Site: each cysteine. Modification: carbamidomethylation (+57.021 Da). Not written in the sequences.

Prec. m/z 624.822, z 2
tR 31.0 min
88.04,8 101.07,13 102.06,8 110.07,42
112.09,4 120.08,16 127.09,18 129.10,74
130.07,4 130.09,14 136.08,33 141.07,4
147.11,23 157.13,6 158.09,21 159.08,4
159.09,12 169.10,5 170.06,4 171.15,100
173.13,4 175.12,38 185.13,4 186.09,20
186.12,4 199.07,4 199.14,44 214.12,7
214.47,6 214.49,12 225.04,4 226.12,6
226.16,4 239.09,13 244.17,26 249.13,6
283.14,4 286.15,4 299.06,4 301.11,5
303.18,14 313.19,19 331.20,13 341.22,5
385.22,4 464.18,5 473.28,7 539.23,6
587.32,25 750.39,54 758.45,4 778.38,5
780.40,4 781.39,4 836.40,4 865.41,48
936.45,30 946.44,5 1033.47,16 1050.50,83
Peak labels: 171.15 a(2), 1050.50 y(9), 750.39 y(6), 865.41 y(7), 199.14 b(2), 175.12 y(1), 136.08 imm Y, 936.45 y(8), 587.32 y(5), 158.09 y(1)-NH3, 186.09 int NA, 313.19 b(3), 1033.47 y(9)-NH3, 303.18 y(2), 101.07 imm Q, 88.04 imm D, 473.28 y(4), 214.12 int VN, 301.11 int NAD, 464.18 int NADY, 186.12 int VN-CO, 286.15 y(2)-NH3, 385.22 y(3)-NH3, 112.09 imm R-NH3
Proposed sequence: VVNADYNAVQR 99%
Calculated monoisotopic mass: 1247.6258 Da
From protein: Clathrin/coatomer adaptor adaptin-like N-terminal domain-containing protein (DPMN_180020, A0A9D4EF66)
Residues: 342-352
Protein's organism: Dreissena polymorpha
Neutral mass: 1247.629 Da
Stretches of unproven order: A8-V9

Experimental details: The biological material was derived from Dreissena polymorpha. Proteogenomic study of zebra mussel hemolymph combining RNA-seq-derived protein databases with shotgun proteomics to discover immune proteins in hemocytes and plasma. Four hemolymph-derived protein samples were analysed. The protease used was trypsin. Instrument: Q Exactive.